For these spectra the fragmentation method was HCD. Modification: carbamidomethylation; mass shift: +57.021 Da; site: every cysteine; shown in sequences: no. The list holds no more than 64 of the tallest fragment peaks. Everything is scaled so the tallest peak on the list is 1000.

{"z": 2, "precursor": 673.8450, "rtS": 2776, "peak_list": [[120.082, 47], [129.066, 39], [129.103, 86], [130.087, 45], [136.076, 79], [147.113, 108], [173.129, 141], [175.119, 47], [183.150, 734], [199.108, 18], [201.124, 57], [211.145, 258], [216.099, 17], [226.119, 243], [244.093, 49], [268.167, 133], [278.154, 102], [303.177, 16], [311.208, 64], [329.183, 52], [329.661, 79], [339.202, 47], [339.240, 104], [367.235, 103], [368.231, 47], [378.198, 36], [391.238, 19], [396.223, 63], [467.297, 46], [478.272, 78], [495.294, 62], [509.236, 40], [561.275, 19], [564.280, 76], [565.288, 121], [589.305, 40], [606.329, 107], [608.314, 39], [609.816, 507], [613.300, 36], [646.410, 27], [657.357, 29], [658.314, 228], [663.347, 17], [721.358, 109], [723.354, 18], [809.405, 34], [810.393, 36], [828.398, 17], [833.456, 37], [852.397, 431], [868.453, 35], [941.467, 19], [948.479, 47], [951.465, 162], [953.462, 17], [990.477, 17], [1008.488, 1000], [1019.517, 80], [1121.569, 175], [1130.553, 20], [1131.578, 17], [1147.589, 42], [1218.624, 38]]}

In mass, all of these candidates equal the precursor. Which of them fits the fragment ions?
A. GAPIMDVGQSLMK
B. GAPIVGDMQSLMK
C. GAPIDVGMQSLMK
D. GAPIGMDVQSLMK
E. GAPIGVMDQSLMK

Choose E, GAPIGVMDQSLMK.

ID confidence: 0.99
Fragment matches: 147.113: y1 | 278.154: y2 | 391.238: y3 | 478.272: y4 | 606.329: y5 | 721.358: y6 | 852.397: y7 | 951.465: y8 | 1008.488: y9 | 1121.569: y10 | 1218.624: y11 | 609.816: y11(2+) | 129.066: b2 | 226.119: b3 | 339.202: b4 | 396.223: b5 | 495.294: b6 | 129.103: y1-18 | 130.087: y1-17 | 589.305: y5-17 | 990.477: y9-18 | 723.354: b8-18 | 311.208: a4 | 368.231: a5 | 467.297: a6 | 173.129: int(SL-28) | 183.150: int(PI-28) | 201.124: int(SL) | 211.145: int(PI) | 216.099: int(QS) | 244.093: int(DQ) | 268.167: int(PIG) | 329.183: int(QSL) | 367.235: int(PIGV) | 613.300: int(PIGVMD)